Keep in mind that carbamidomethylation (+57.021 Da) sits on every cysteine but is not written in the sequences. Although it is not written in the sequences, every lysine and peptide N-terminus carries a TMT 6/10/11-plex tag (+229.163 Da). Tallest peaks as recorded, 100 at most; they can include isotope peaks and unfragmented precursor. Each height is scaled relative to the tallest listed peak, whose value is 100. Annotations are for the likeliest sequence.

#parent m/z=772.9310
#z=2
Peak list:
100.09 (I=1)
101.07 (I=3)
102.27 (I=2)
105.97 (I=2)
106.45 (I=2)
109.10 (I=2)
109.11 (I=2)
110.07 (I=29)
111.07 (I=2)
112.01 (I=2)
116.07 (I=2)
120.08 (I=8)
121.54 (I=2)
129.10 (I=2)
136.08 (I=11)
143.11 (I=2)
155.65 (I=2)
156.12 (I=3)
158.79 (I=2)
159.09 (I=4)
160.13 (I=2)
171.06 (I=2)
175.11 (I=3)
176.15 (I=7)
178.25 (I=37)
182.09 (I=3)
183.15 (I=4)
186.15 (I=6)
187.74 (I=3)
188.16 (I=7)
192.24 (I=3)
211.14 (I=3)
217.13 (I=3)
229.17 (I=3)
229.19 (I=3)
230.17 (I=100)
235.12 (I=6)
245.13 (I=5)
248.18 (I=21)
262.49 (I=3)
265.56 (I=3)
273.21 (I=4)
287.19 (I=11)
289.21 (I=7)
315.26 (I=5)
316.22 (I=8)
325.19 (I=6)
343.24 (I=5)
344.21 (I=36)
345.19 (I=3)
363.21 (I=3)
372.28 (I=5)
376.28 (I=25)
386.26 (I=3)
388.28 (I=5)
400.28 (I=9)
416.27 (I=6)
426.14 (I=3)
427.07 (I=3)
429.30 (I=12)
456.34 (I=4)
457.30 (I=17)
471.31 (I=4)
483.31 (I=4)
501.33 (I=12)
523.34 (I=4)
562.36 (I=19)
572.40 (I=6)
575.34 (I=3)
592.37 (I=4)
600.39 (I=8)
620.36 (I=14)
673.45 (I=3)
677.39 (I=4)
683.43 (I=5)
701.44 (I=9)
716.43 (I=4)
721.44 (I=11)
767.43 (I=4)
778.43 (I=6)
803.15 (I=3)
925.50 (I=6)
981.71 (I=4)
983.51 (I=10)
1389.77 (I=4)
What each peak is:
y1+ 376.28
y2+ 562.36
y3+ 677.39
y4+ 778.43
y5+ 925.50
b1+ 344.21
b2+ 457.30
b3+ 620.36
b4+ 767.43
b6+ 983.51
a1+ 316.22
a2+ 429.30
a3+ 592.37
imm. F 120.08
imm. Y 136.08
intact tag 230.17
Proposed peptides:
* NLYFTDWK | 0.99
Modifications: only the fixed ones | Precursor mass error: +2.2 ppm | Backbone bonds with an ion: 7 of 7 | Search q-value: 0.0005 | Protein match: Nidogen-1 (NID1, P14543) | Residues: 1162-1169 | Protein's organism: Homo sapiens | Residues the ladder does not order: none

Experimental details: The sample comes from Homo sapiens. The peptides result from digestion with trypsin. Tandem mass spectra were obtained on Q Exactive.